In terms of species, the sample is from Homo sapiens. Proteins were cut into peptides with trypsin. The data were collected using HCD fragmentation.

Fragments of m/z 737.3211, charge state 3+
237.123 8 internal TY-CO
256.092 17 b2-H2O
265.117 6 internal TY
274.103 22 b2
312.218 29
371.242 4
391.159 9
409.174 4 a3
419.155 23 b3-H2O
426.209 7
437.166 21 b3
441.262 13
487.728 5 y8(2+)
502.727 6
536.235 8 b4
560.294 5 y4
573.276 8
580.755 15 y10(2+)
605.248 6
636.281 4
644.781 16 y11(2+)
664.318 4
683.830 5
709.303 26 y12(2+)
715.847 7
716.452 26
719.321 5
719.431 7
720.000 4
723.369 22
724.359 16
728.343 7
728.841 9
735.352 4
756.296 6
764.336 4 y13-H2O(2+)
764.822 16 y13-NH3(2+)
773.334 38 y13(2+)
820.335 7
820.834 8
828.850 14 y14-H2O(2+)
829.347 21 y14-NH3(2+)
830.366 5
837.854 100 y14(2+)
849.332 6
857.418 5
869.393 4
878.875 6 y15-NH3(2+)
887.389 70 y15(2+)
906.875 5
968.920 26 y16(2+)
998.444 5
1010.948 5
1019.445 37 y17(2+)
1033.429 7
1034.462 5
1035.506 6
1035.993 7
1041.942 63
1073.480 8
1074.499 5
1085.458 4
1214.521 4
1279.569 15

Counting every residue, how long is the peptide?
18 residues in total.

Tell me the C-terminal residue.
R, arginine.

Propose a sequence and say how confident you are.
[Carbamyl]-ETYVEQEQGENANDRNDR
Assignment confidence: 90%

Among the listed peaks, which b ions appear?
b2, b3 and b4.

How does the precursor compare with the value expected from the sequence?
The theoretical m/z is 737.3162, which gives an error of +6.6 ppm.